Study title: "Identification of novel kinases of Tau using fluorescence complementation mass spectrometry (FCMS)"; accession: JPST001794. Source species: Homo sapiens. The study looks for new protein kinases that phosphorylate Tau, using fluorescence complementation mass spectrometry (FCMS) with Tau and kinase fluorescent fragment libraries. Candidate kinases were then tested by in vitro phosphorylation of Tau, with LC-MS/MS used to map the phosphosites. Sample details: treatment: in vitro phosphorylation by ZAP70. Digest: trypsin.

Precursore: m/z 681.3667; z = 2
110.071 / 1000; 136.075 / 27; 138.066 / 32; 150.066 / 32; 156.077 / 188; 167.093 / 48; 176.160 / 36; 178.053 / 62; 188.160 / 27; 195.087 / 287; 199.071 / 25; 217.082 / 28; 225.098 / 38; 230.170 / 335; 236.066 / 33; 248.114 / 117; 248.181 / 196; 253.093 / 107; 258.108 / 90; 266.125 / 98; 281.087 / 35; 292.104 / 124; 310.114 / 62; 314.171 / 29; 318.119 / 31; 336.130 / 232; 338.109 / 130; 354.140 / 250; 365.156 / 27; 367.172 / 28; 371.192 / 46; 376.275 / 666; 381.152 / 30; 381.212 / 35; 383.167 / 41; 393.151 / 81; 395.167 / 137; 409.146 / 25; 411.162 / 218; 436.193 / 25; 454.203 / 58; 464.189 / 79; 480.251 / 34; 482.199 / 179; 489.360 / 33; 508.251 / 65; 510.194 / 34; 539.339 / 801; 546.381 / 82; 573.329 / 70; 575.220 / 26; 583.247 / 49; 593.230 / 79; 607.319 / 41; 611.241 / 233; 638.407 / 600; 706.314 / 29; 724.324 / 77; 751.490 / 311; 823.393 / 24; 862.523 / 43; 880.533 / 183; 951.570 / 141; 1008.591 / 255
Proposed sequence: TDHGAEIVYK(+229.16) (prob. 0.99)
PTMs: a TMT 6/10/11-plex tag on K10
Formula: C58[13C]4H97N14[15N]O19
Calculated monoisotopic mass: 1360.7190 Da
Matched intensity: 83%
Bonds covered: 8 of 9
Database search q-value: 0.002
Protein's organism: Homo sapiens
Neutral mass: 1360.719 Da
Residues whose order the peaks leave open: T1-D2
Ions assigned:
| m/z | ion |
|---|---|
| 110.07 | imm H |
| 136.08 | imm Y |
| 167.09 | HG-CO internal |
| 195.09 | HG internal |
| 199.07 | b2-H2O+ |
| 217.08 | b2+ |
| 225.10 | DH-CO internal |
| 230.17 | cleaved tag |
| 253.09 | DH internal |
| 258.11 | GAE internal |
| 266.13 | HGA internal |
| 310.11 | DHG internal |
| 314.17 | AEI internal |
| 336.13 | b3-H2O+ |
| 354.14 | b3+ |
| 371.19 | GAEI internal |
| 376.28 | y1+ |
| 381.15 | DHGA internal |
| 383.17 | a4+ |
| 393.15 | b4-H2O+ |
| 395.17 | HGAE internal |
| 411.16 | b4+ |
| 454.20 | a5+ |
| 464.19 | b5-H2O+ |
| 482.20 | b5+ |
| 539.34 | y2+ |
| 573.33 | y8++ |
| 583.25 | a6+ |
| 593.23 | b6-H2O+ |
| 611.24 | b6+ |
| 638.41 | y3+ |
| 706.31 | b7-H2O+ |
| 724.32 | b7+ |
| 751.49 | y4+ |
| 823.39 | b8+ |
| 862.52 | y5-H2O+ |
| 880.53 | y5+ |
| 951.57 | y6+ |
| 1008.59 | y7+ |